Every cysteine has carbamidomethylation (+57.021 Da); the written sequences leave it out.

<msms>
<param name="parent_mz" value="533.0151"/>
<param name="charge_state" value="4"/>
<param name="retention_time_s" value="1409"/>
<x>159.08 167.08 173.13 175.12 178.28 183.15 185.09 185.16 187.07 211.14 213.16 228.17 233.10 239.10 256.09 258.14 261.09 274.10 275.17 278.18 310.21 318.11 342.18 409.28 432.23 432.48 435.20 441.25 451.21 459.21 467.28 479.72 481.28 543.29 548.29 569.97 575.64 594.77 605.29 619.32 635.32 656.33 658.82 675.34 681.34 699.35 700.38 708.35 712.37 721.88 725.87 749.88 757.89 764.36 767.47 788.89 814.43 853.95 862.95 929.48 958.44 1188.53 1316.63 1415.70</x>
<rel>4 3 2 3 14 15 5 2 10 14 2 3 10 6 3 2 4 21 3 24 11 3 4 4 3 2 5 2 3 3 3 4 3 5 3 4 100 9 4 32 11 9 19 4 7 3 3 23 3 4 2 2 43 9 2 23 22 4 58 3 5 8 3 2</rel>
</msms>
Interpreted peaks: 275.17 -> y2, 435.20 -> y3, 548.29 -> y4, 635.32 -> y5, 764.36 -> y6, 451.21 -> y7++, 958.44 -> y8, 479.72 -> y8++, 1188.53 -> y10, 594.77 -> y10++, 1316.63 -> y11, 658.82 -> y11++, 1415.70 -> y12, 708.35 -> y12++, 757.89 -> y13++, 814.43 -> y14++, 543.29 -> y14+++, 862.95 -> y15++, 575.64 -> y15+++, 619.32 -> y16+++, 681.34 -> y18+++, 274.10 -> b3, 258.14 -> y2-NH3, 699.35 -> y12-H2O++, 853.95 -> y15-H2O++, 256.09 -> b3-H2O, 159.08 -> int. GE-CO, 183.15 -> int. PL-CO, 185.16 -> int. LV-CO, 187.07 -> int. GE, 211.14 -> int. PL, 213.16 -> int. LV, 228.17 -> int. VK, 233.10 -> int. EM-CO, 261.09 -> int. EM, 310.21 -> int. PLV, 318.11 -> int. GEM, 342.18 -> int. MPL, 409.28 -> int. PLVV, 441.25 -> int. MPLV
Best candidate: SGEMPLVVKTEGHESLCQK
Estimated probability: 99%
Alternatives: none found
Chemical formula: C89H149N25O31S2 | Calculated mass: 2128.0293 Da | Share of listed intensity explained: 78%

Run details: Experimental condition: organism: Bacillus subtilis; material: purified RNA polymerase complex; genotype: RNAP from helD and rpoE (delta) deletion strain; treatment: HelD added; extract: SEC-enriched crosslinked peptides; fraction: SEC fraction 8. Peptides were produced with trypsin as the protease. The experiment used Orbitrap Fusion Lumos as its mass spectrometer.